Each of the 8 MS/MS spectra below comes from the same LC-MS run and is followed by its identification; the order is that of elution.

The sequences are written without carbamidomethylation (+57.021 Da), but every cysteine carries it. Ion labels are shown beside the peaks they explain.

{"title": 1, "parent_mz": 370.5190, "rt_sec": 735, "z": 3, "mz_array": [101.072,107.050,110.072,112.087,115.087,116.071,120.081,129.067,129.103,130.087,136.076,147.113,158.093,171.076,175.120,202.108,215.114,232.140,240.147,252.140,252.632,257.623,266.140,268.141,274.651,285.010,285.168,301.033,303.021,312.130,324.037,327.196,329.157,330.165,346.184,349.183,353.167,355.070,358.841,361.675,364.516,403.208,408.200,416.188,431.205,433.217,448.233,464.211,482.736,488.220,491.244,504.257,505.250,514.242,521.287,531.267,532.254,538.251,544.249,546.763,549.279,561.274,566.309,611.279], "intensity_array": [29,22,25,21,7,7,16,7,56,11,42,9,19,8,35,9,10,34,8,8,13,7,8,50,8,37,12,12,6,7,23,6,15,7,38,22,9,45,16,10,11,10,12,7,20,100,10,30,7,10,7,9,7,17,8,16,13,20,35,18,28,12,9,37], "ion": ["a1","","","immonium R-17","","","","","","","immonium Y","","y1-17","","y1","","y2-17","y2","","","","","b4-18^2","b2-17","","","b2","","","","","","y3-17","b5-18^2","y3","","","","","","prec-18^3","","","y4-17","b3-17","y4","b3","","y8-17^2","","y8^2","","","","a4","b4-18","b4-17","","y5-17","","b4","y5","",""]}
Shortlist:
1) QRYTQSNGR	secure
Matched intensity: 50%
Order taken from the database: none

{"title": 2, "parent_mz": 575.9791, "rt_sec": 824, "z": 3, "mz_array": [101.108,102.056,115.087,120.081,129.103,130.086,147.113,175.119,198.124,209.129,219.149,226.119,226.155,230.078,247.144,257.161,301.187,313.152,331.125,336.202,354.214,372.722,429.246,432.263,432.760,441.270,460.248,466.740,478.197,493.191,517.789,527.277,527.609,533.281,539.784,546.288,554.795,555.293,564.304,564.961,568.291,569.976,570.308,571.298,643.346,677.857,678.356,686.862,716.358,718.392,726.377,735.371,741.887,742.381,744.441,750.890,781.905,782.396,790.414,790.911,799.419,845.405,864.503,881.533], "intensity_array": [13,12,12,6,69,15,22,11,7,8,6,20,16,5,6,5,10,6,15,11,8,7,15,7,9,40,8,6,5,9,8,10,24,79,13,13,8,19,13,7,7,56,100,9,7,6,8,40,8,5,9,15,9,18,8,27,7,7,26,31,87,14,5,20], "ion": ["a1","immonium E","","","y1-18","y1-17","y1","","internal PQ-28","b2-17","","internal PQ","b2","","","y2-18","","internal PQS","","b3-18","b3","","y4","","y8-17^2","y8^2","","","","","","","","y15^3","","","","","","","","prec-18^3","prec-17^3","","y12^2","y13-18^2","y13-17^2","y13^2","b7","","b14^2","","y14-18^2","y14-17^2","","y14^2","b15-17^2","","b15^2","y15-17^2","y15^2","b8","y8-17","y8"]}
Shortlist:
1) KPQSSSTEPARKPGQK	secure
Matched intensity: 75%
Order taken from the database: S5-T7, P9-K12, P13-G14

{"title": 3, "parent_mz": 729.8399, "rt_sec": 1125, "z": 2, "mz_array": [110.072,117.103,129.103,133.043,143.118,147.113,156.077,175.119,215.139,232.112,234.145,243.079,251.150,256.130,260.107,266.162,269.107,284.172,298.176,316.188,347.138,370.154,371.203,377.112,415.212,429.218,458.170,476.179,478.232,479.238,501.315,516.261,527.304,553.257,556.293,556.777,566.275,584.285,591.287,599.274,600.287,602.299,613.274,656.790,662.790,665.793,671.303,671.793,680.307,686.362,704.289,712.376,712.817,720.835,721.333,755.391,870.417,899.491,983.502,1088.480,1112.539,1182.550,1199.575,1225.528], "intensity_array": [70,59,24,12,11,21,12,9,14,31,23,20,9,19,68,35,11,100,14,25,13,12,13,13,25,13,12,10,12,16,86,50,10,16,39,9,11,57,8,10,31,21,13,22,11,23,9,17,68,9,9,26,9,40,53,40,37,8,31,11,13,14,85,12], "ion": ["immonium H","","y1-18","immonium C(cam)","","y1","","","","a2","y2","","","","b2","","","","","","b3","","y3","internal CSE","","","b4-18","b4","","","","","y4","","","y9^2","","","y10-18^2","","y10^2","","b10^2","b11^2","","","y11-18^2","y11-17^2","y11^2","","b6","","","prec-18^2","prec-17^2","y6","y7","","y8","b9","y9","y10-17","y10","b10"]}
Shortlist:
1) VCSELDNNRHSK	secure
Matched intensity: 52%
Order taken from the database: none

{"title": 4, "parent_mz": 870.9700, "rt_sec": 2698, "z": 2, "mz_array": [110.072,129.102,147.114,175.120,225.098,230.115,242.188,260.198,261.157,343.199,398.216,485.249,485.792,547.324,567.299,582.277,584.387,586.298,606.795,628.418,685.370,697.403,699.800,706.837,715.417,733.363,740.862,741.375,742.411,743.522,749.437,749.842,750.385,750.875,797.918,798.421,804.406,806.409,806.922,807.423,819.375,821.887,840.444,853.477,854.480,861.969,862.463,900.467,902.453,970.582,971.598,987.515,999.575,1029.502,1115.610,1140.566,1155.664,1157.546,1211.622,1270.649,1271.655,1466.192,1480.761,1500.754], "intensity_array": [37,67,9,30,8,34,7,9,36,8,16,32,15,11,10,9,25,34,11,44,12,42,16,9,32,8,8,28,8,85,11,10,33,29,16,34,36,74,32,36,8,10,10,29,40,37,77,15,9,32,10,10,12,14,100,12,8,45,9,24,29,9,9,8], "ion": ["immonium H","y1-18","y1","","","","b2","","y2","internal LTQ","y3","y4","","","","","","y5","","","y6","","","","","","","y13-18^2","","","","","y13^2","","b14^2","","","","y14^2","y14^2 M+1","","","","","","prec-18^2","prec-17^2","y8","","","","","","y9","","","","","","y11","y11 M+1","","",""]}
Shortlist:
1) KLTQIQESQVTSHNK	secure
Matched intensity: 38%
Order taken from the database: T3-Q4, I5-Q6, S8-Q9

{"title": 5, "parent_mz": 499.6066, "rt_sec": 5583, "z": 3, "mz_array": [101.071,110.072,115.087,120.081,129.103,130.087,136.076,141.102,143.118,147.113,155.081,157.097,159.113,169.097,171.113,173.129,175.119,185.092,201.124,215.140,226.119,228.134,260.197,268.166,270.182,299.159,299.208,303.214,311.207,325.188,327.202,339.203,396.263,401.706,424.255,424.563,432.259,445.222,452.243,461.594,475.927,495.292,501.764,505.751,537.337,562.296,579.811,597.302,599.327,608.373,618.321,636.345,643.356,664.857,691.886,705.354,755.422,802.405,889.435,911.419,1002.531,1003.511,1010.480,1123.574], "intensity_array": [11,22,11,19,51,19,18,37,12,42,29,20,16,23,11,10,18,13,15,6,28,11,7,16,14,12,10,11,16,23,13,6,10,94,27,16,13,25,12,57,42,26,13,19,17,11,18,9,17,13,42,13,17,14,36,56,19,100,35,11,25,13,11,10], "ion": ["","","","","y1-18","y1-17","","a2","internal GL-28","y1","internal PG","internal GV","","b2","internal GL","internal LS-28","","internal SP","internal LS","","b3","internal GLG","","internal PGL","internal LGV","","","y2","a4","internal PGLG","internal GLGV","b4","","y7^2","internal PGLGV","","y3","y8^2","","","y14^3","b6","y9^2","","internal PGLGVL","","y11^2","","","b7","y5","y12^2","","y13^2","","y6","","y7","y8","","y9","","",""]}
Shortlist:
1) APGLGVLSPSGEERK	secure
Matched intensity: 70%
Order taken from the database: G5-V6, G11-E12

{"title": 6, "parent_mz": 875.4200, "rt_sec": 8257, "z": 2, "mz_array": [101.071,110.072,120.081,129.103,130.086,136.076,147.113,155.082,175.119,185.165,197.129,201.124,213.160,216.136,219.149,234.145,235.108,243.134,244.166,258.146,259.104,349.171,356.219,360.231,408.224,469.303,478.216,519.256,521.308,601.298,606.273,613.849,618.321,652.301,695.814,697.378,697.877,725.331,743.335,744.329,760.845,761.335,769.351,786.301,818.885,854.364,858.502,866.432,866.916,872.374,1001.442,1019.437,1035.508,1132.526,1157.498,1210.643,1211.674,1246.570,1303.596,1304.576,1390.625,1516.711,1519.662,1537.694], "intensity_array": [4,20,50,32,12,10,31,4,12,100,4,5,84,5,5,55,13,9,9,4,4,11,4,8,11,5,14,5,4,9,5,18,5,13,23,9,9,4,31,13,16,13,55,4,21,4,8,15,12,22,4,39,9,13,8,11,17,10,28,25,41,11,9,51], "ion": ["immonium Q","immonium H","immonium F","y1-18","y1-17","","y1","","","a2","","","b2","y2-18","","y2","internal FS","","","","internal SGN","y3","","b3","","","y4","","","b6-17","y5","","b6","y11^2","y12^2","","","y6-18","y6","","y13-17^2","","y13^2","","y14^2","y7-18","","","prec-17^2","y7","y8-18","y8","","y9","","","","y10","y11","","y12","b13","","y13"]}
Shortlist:
1) IVFSGNLFQ[+0.9840]HQEDSK	probable
Matched intensity: 77%
Order taken from the database: none

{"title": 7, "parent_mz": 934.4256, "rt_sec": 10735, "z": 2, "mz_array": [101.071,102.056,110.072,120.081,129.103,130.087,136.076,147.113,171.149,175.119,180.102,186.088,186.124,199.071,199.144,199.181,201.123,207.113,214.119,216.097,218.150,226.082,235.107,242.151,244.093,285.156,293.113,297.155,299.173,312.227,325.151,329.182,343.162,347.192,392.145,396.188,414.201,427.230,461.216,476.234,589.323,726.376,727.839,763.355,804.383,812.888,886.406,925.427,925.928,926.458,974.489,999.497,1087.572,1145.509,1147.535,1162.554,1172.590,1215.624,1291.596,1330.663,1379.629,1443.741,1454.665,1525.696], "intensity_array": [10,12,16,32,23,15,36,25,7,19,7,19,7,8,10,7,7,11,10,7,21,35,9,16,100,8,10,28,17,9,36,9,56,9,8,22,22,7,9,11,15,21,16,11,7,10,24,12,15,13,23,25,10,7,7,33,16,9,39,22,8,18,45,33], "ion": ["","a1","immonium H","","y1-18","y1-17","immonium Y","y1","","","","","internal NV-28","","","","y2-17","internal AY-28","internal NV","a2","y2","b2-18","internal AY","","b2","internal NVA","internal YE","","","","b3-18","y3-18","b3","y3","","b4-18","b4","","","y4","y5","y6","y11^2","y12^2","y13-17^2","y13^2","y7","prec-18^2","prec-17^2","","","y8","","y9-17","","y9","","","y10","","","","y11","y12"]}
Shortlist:
1) Q[+0.9840]NVAYEYLCHLEEAK	secure
Matched intensity: 71%
Order taken from the database: Q1-N2

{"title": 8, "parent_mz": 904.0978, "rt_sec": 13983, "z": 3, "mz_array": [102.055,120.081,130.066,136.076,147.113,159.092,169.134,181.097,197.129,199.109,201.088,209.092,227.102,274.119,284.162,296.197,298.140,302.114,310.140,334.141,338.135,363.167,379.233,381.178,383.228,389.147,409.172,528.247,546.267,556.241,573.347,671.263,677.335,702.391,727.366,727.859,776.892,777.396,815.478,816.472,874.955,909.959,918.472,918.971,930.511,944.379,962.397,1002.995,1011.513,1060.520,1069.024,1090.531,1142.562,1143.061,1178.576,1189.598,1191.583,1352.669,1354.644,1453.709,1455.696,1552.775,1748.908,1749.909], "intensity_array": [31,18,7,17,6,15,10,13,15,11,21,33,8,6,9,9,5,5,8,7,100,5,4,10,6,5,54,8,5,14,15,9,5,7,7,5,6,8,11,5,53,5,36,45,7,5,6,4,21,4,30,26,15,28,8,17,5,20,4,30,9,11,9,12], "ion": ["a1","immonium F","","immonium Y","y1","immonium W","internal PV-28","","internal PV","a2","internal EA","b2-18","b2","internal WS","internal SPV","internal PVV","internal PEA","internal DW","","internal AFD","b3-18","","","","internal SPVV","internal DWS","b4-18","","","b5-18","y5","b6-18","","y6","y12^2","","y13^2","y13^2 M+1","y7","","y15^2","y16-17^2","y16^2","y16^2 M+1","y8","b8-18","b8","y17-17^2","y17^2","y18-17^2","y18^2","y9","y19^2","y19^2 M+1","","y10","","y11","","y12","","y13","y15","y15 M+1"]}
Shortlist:
1) EPEAFDWSPVVTYVCDLEGNRVK	secure
Matched intensity: 90%
Order taken from the database: E1-P2, E3-A4, P9-V10, G19-V22

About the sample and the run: In terms of species, the sample is from Homo sapiens. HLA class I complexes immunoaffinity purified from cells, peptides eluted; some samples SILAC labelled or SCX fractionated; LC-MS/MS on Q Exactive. Recorded for this sample: material: cells; extract: HLA class I bound peptides (immunoprecipitation); fraction: SCX fraction 2. Fragmentation: HCD.